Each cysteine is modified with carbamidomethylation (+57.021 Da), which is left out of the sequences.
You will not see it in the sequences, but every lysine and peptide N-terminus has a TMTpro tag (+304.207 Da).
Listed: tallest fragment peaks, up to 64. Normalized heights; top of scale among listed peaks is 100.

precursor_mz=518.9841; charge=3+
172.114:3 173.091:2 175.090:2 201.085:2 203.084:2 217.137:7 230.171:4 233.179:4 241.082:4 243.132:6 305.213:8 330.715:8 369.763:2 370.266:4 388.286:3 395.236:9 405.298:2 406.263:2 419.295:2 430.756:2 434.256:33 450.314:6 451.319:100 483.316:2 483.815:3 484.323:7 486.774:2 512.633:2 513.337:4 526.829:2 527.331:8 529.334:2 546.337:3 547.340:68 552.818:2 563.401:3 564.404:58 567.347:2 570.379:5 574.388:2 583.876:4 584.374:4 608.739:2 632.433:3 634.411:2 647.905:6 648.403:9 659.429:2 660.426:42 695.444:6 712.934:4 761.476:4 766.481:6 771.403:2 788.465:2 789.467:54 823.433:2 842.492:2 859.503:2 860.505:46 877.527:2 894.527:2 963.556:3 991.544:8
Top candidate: EIIEAMLK
Certainty: 0.99
PTMs: only the fixed ones | Elemental formula: C58[13C]14H125N11[15N]4O19S | Calculated monoisotopic mass: 1553.9348 Da | Share of listed intensity explained: 76% | Bond coverage: 7 of 7 | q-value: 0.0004 | From protein: Lysosome membrane protein 2 (SCARB2, Q14108) | Position in protein: 154-161 | Organism: Homo sapiens | Observed mass: 1553.930 Da | Residues whose order the peaks leave open: none
Peaks accounted for: 451.319 -> y1, 564.404 -> y2, 695.444 -> y3, 766.481 -> y4, 434.256 -> b1, 547.340 -> b2, 660.426 -> b3, 789.467 -> b4, 860.505 -> b5, 991.544 -> b6, 529.334 -> b2-H2O, 842.492 -> b5-H2O, 406.263 -> a1, 632.433 -> a3, 761.476 -> a4, 963.556 -> a6, 173.091 -> internal EA-CO, 175.090 -> internal AM-CO, 201.085 -> internal EA, 203.084 -> internal AM, 243.132 -> internal IE, 305.213 -> whole tag

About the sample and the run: Species of origin: Homo sapiens. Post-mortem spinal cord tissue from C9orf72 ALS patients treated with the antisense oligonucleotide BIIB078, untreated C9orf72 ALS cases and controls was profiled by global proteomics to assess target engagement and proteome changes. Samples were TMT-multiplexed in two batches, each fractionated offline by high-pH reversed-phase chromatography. Sample details: run type: fraction series; material: spinal cord tissue; extract: high-pH reversed-phase peptide fraction; fraction: 05. Proteolysis: trypsin. Mass spectrometer Orbitrap Astral, fragmentation HCD.